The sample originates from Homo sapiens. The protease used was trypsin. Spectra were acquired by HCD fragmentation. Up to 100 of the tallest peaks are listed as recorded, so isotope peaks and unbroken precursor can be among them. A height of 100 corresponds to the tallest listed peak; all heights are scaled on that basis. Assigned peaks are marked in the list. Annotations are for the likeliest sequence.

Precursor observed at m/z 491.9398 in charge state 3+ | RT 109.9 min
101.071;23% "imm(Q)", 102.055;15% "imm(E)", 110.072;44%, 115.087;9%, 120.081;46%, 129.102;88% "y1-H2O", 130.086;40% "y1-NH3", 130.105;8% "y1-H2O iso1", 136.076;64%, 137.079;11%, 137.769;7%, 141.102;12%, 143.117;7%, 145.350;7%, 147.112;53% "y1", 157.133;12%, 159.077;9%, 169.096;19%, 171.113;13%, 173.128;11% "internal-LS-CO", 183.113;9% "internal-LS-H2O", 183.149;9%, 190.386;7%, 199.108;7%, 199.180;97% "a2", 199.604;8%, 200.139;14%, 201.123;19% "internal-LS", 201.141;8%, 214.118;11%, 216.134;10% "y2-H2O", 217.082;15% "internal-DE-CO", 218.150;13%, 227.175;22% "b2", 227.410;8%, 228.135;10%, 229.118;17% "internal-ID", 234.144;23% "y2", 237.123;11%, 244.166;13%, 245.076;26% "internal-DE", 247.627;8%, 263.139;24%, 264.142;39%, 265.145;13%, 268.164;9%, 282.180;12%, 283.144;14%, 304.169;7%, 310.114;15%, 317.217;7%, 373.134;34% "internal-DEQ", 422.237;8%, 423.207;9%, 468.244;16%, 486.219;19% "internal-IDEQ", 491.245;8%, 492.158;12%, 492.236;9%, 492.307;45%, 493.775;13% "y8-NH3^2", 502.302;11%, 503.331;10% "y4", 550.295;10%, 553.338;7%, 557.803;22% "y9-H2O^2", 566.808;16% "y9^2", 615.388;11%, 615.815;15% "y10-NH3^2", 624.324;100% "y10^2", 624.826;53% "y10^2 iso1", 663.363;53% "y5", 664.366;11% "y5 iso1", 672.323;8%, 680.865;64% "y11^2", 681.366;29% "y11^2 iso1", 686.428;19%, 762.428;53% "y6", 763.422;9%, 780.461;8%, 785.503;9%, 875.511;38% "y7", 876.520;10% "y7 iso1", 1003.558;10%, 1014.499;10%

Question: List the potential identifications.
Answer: IIDEQLVC[+57.0215]RLSK (very strong)

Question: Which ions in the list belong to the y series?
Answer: y1, y2, y4, y5, y6, y7, y9, y10 and y11.